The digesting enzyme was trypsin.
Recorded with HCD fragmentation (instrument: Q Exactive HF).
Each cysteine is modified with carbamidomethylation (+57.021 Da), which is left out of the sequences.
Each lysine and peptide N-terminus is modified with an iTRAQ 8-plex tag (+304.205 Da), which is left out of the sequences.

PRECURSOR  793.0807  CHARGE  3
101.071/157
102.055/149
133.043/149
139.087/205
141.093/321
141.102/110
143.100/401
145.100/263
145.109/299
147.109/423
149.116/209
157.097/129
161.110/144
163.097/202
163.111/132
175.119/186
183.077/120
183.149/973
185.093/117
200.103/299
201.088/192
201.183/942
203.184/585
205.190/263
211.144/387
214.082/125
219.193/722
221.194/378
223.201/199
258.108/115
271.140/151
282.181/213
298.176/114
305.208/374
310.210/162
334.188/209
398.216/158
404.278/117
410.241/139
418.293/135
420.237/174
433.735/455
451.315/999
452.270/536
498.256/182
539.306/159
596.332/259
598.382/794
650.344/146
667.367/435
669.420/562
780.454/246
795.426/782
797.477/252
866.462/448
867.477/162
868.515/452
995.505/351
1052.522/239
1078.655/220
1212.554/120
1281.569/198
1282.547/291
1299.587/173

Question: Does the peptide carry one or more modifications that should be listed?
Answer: No, nothing to report.

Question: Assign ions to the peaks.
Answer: y1+ 451.315 | y2+ 598.382 | y3+ 669.420 | y4+ 797.477 | y5+ 868.515 | y7+ 1078.655 | b2+ 539.306 | b3+ 596.332 | b4+ 667.367 | b5+ 795.426 | b6+ 866.462 | b7+ 995.505 | b8+ 1052.522 | b9+ 1212.554 | b10+ 1299.587 | y4-NH3+ 780.454 | b10-H2O+ 1281.569 | AEG internal 258.108 | AQA internal 271.140 | PIA internal 282.181 | SPI internal 298.176 | PIAQ internal 410.241 | immonium Q 101.071 | immonium E 102.055 | immonium C(cam) 133.043 | cleaved tag 305.208

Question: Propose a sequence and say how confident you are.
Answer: FSGAQAEGCSPIAQAFK [99%]